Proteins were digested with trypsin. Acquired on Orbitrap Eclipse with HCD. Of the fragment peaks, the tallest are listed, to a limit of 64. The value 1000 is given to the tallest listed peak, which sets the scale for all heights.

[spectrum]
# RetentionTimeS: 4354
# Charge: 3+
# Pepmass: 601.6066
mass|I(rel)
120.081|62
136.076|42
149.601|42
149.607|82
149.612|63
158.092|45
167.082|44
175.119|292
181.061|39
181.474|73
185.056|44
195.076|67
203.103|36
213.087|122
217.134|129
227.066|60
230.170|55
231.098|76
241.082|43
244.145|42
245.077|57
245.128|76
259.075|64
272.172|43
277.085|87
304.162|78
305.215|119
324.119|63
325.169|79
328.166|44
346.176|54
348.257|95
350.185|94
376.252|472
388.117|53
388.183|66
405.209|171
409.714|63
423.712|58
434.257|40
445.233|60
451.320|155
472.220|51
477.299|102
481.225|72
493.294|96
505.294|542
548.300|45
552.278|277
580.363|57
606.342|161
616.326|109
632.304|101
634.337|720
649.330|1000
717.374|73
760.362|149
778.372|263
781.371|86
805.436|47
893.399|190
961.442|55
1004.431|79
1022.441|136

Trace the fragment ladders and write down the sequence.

Taking the precursor at m/z 601.6066 with its charge of 3+, we get a neutral mass of 1801.798 Da.

From a start of water plus a proton (19.018), the y ions read from the C-terminal end:
y1 175.119: +156.101 = R
y2 304.162: +129.043 = E
y3 405.209: +101.047 = T
y4 552.278: +147.069 = F
y5 649.330: +97.052 = P
y6 778.372: +129.042 = E
y7 893.399: +115.027 = D
y8 1022.441: +129.042 = E
From the final y ion to the full peptide (MH+): 780.36 = residues not identified by this step

The b series is read from the N-terminus and starts from a proton (1.007):
b1 376.252: +375.245 = A with the terminal +304.21
b2 505.294: +129.042 = E
b3 634.337: +129.043 = E
b4 781.371: +147.034 = M(+15.99)

(tmtpro)-AEEM(ox)EDEPFTER matches; calculated mass 1801.800 Da.

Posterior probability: 99%
Annotated peaks:
120.081  immonium F
158.092  y1-NH3
175.119  y1
203.103  TE-CO internal
213.087  TE-H2O internal
217.134  PF-CO internal
227.066  ED-H2O internal
231.098  TE internal
245.077  ED internal
245.128  PF internal
259.075  EM(ox)-H2O internal
277.085  EM(ox) internal
304.162  y2
305.215  intact tag
325.169  y5^2
328.166  PFT-H2O internal
346.176  PFT internal
348.257  a1
376.252  b1
388.183  y3-NH3
405.209  y3
477.299  a2
505.294  b2
552.278  y4
606.342  a3
616.326  b3-H2O
632.304  y5-NH3
634.337  b3
649.330  y5
717.374  b4-CH4SO
760.362  y6-H2O
778.372  y6
781.371  b4
893.399  y7
961.442  b6-CH4SO
1004.431  y8-H2O
1022.441  y8